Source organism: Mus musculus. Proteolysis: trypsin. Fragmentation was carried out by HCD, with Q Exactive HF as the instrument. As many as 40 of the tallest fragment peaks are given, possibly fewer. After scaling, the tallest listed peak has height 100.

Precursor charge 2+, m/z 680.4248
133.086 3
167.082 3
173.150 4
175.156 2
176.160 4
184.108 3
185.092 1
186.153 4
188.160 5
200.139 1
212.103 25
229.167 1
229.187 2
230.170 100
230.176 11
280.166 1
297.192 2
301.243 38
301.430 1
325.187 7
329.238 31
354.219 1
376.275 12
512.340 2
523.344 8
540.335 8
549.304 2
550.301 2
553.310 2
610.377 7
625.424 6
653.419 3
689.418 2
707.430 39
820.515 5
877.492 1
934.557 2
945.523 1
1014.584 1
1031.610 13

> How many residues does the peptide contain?
Residues: 8.

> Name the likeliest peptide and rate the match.
(+229.16)-VPNLPSFK(+229.16)
Estimated confidence: near certain
Also possible: -

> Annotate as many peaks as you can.
y_1 376.28; y_2 523.34; y_3 610.38; y_4 707.43; y_4^2+ 354.22; y_5 820.52; y_6 934.56; y_7 1031.61; b_1 329.24; b_3 540.34; b_4 653.42; y_4-H2O 689.42; y_7-NH3 1014.58; a_1 301.24; a_3 512.34; a_4 625.42; int. PS-H2O 167.08; int. PN-CO 184.11; int. PS 185.09; int. PN 212.10; int. PNL 325.19; cleaved tag 230.17

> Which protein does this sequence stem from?
AP-3 complex subunit sigma-1 (Ap3s1, Q9DCR2), residues 186 to 193.

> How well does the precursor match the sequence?
Referenced to the computed m/z of 680.4237, the error is +1.7 ppm.

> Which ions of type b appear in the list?
b1, b3 and b4.